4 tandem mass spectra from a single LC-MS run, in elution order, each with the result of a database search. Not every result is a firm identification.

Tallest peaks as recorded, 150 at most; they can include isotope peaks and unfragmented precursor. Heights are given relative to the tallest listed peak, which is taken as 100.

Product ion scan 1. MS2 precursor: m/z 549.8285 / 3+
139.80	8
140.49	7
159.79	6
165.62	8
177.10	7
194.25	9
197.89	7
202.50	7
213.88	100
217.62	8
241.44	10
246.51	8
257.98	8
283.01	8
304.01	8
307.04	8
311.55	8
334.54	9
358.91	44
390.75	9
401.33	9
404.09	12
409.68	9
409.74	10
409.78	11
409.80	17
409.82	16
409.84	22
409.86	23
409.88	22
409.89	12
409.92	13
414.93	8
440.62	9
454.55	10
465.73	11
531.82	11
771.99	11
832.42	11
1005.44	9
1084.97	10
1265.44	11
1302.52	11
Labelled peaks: nothing assigned
Ranked matches: no reliable match

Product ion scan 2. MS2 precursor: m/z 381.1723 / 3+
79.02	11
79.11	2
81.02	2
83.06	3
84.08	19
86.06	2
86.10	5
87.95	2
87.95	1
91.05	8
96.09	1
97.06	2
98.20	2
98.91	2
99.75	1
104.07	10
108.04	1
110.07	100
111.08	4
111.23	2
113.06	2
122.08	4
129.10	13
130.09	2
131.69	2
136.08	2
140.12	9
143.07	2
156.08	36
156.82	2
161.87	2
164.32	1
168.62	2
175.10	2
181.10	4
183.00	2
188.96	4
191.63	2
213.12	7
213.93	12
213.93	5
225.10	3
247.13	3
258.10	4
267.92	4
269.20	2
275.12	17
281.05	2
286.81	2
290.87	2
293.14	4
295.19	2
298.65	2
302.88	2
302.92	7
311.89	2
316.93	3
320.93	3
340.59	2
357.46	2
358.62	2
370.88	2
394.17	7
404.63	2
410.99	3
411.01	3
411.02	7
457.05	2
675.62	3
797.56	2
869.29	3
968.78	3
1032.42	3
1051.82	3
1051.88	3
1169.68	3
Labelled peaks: nothing assigned
Ranked matches: not identified

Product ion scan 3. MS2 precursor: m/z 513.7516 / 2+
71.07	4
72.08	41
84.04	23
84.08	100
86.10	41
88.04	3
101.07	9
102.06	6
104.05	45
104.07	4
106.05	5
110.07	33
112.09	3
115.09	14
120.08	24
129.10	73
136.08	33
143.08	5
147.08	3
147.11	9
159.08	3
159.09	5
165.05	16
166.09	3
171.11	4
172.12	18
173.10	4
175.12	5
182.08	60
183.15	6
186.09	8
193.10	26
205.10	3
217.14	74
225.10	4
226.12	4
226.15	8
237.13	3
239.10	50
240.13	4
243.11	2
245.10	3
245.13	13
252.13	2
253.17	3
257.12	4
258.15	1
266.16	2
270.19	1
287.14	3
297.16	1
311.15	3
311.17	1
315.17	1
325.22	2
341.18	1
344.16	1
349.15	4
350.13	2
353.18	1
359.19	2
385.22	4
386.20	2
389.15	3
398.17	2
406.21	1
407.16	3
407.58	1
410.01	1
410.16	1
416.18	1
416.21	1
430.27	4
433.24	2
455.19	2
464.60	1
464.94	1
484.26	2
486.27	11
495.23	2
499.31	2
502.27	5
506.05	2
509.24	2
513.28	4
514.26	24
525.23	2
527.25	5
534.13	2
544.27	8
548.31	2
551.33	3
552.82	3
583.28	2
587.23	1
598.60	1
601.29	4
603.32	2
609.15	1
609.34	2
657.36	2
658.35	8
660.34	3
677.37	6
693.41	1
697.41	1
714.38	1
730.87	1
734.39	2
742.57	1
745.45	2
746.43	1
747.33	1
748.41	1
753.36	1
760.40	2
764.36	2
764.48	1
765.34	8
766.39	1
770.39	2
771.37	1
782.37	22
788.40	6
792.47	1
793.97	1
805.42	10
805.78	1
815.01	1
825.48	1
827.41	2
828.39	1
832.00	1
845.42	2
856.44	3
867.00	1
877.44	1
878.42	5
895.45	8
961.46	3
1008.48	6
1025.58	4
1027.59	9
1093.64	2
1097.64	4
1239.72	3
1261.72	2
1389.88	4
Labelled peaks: y1 at 182.08; y2 at 239.10; y5 at 525.23; y8 at 782.37; y9 at 895.45; b2 at 245.13; b5 at 502.27; b6 at 603.32; b8 at 788.40; b9 at 845.42; y4-17 at 407.16; y8-18 at 764.36; y8-17 at 765.34; y9-18 at 877.44; y9-17 at 878.42; b5-18 at 484.26; b8-18 at 770.39; b8-17 at 771.37; b9-18 at 827.41; b9-17 at 828.39; a2 at 217.14; a8 at 760.40; internal-AV at 171.11; internal-AN at 186.09; internal-AVS-18 at 240.13; internal-ANG at 243.11; internal-AVS at 258.15; internal-TAN at 287.14; internal-TANG at 344.16; internal-AVST at 359.19; imm V at 72.08; imm L/I at 86.10; imm M at 104.05; imm Y at 136.08
Ranked matches: {"MIAVSTANGY": "90%"}
Mods: none
Mass error: +3.4 ppm
Explained intensity: 41%
Backbone bonds with an ion: 6 of 9
Stretches of unproven order: A3-S5, A7-N8

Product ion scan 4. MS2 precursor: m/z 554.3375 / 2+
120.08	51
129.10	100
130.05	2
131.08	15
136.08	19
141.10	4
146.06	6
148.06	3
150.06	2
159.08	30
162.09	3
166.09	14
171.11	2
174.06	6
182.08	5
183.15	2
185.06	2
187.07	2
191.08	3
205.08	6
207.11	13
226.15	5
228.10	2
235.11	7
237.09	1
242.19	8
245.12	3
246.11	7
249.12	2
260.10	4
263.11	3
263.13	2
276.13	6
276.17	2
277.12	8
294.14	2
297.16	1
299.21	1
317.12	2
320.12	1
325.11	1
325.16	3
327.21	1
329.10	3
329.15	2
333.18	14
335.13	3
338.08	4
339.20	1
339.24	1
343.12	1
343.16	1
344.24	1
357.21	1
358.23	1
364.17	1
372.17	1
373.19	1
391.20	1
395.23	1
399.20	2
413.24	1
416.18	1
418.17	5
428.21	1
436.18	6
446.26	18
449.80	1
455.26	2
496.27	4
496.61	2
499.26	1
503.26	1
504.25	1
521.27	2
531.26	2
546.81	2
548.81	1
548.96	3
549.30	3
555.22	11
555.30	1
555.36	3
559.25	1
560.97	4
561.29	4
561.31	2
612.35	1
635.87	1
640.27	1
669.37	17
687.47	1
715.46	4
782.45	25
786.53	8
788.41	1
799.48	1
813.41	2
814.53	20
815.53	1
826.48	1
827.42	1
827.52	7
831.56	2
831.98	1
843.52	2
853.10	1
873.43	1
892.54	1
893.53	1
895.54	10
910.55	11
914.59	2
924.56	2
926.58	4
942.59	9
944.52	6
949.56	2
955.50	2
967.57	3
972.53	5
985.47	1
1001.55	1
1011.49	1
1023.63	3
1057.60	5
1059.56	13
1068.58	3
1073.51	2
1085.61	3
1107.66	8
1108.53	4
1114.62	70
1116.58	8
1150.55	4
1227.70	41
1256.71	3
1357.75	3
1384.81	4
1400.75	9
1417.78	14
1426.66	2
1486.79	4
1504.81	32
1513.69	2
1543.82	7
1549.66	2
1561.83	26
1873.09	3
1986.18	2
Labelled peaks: y1 at 166.09; y2 at 294.14; b2 at 242.19; b6 at 715.46; b6^2 at 358.23; b7 at 814.53; b8 at 942.59; y2-18 at 276.13; y2-17 at 277.12; a6 at 687.47; a7 at 786.53; a8 at 914.59; precursor at 1107.66; imm F at 120.08; b7+i at 815.53
Ranked matches: {"KIRGFLVQF": "70%"}
Further peaks fit a co-eluting peptide: FSFEGPEKVHSSYF, 3+, precursor 554.26. Ions: b2 at 235.11; y2 at 329.15; y3 at 416.18; y5 at 640.27; y10 at 1150.55; y12 at 1426.66; y13 at 1513.69

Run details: Species in the dataset: Homo sapiens and Human immunodeficiency virus 1. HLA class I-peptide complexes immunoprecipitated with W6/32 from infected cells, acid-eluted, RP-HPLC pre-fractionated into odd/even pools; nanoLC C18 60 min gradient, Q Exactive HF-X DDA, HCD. Sample details: strain: CD4.221-C*12:02; material: B lymphoblastoid cells; treatment: HIV-1 NL4-3 PolV472A infection; genotype: virus Pol V472A mutant; time: 3 days post infection; extract: HLA class I peptides (W6/32 immunoprecipitation); fraction: even fraction pool. The peptides were analyzed without enzymatic digestion.